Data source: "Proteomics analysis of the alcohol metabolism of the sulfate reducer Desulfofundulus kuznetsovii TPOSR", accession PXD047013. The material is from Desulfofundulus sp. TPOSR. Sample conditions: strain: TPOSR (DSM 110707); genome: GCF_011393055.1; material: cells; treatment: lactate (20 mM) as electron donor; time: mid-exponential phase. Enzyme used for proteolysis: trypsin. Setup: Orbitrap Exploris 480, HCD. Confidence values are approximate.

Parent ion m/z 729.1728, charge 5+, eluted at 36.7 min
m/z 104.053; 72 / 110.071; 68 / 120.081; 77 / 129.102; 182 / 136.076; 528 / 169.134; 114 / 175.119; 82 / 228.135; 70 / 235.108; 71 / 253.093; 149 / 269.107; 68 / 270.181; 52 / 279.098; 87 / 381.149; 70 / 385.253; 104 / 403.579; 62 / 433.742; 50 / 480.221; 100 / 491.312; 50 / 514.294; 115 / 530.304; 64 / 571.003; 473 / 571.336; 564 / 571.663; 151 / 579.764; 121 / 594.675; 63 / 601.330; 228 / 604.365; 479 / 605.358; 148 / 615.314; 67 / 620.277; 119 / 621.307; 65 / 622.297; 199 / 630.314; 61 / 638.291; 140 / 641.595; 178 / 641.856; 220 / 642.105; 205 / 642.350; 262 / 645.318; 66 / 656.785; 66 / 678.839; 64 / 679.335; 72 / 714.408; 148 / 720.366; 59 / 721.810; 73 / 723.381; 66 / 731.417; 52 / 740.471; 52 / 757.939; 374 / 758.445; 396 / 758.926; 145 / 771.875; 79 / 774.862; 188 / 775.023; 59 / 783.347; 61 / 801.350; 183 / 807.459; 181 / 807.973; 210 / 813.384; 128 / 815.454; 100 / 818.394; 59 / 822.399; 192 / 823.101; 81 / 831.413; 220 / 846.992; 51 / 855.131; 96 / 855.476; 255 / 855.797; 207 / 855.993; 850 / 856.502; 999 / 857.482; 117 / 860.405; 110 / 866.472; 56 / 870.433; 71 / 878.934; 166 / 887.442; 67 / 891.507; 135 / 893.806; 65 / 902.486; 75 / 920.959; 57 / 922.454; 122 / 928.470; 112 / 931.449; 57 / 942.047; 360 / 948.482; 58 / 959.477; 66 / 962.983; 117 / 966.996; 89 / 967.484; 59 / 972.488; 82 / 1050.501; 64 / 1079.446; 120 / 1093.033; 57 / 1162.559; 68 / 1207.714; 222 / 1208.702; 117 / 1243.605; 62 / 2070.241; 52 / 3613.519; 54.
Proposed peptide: DHAGVGTYYDPYDAHRIFDQIPEGALNIKPIR
Confidence: fairly confident
Elemental formula: C165H245N45O49
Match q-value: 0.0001
Fragment matches: 110.071 imm(H), 120.081 imm(F), 136.076 imm(Y), 175.119 y1, 228.135 AGV internal, 253.093 b2, 381.149 b4, 385.253 y3, 480.221 b5, 491.312 y9(2+), 604.365 y11(2+), 620.277 b7-H2O, 638.291 b7, 740.471 y6, 783.347 b8-H2O, 801.350 b8, 855.131 y22(3+), 855.993 y15(2+), 856.502 y15(2+) iso1, 1079.446 b10, 1207.714 y11